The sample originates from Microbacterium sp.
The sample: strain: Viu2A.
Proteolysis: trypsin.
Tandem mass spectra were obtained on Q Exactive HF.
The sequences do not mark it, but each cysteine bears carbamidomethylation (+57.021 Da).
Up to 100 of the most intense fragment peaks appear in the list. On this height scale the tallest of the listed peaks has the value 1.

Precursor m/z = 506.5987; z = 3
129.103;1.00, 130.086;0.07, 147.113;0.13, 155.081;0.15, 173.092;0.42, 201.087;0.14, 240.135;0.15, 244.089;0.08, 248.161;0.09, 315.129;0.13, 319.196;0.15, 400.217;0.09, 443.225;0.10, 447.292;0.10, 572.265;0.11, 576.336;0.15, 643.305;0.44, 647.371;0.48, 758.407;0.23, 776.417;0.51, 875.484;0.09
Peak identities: 129.103 -> y1-H2O, 776.417 -> y7, 647.371 -> y6, 643.305 -> b6, 173.092 -> a2, 758.407 -> y7-H2O, 319.196 -> y3, 576.336 -> y5, 201.087 -> b2, 315.129 -> NEA internal, 147.113 -> y1, 572.265 -> b5, 447.292 -> y4, 443.225 -> b4, 875.484 -> y8, 400.217 -> AEKA internal, 248.161 -> y2, 130.086 -> y1-NH3
Candidate: AEKNEAVEAEKATK, almost certain
Modifications: none
Molecular formula: C63H108N18O25
Monoisotopic mass: 1516.7733 Da
Error: +0.6 ppm
Matched intensity: 92%
Bond coverage: 11 of 13
Observed mass: 1516.774 Da